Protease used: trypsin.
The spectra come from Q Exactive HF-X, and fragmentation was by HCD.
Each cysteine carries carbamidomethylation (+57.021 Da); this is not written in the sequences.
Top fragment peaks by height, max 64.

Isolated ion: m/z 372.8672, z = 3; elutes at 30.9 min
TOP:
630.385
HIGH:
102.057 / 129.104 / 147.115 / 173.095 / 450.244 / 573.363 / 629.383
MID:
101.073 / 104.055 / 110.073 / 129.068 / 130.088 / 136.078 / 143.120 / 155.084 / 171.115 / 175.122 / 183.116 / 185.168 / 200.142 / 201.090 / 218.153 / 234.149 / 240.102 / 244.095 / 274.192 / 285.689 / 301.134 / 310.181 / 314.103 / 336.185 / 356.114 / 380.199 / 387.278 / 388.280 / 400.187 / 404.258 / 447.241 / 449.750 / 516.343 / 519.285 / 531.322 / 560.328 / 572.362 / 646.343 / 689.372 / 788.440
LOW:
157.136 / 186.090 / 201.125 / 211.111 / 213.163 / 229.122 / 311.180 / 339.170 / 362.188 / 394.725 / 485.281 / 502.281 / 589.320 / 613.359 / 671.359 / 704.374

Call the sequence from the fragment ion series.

Precursor at m/z 372.8672 and 3+, hence neutral mass 1115.580 Da.

The y series is read from the C-terminus and starts from water plus a proton (19.018):
y1 147.115: +128.097 = K
y2 310.181: +163.066 = Y
y3 447.241: +137.060 = H
y4 560.328: +113.087 = L/I
y5 689.372: +129.044 = E
y6 788.440: +99.068 = V
The whole peptide (MH+) lies 328.15 above the last y ion, matching a gap that this step does not resolve

Combined: {328.15}VELHYK. These steps give only the mass of each gap. L = Leu or Ile.

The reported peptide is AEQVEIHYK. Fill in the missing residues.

328.15 Da is AEQ, whose residues add up to 328.138.
Its calculated mass is 1115.561 Da, and the precursor gives 1115.580.

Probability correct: 0.99
Peak labels:
- 101.073: Imm-Q
- 102.057: Imm-E
- 110.073: Imm-H
- 129.104: y1-H2O
- 130.088: y1-NH3
- 136.078: Imm-Y
- 147.115: y1
- 173.095: a2
- 201.090: b2
- 310.181: y2
- 336.185: y5-H2O++
- 362.188: internal-EIH-H2O
- 380.199: internal-EIH
- 394.725: y6++
- 447.241: y3
- 449.750: y7-H2O++
- 450.244: y7-NH3++
- 560.328: y4
- 671.359: y5-H2O
- 689.372: y5
- 788.440: y6